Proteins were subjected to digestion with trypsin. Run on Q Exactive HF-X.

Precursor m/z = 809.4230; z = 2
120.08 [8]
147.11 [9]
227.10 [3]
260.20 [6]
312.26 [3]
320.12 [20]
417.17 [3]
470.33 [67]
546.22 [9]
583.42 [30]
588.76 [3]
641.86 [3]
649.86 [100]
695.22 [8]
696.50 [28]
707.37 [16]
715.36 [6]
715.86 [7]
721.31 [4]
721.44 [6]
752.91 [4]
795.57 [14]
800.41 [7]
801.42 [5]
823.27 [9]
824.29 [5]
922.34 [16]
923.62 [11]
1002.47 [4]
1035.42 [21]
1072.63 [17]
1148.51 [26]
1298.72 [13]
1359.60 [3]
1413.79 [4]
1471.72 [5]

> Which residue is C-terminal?
Lysine, symbol K.

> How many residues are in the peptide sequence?
It contains 14 residues.

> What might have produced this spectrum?
FGDPEC[Methylthio]QVILPLLK, high, 99%

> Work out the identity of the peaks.
mz,ion
120.08,Imm-F
147.11,y1
227.10,internal-PE
260.20,y2
320.12,b3
417.17,b4
470.33,y4
546.22,b5
583.42,y5
649.86,y11++
695.22,b6
696.50,y6
707.37,y12++
795.57,y7
800.41,prec-H2O++
823.27,b7
922.34,b8
923.62,y8
1035.42,b9
1072.63,y9
1148.51,b10
1298.72,y11
1471.72,b13

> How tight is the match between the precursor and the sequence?
Error in ppm: +0.5 (calculated m/z 809.4226).

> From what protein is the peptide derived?
Trifunctional purine biosynthetic protein adenosine-3 (GART, P22102), residues 293 to 306.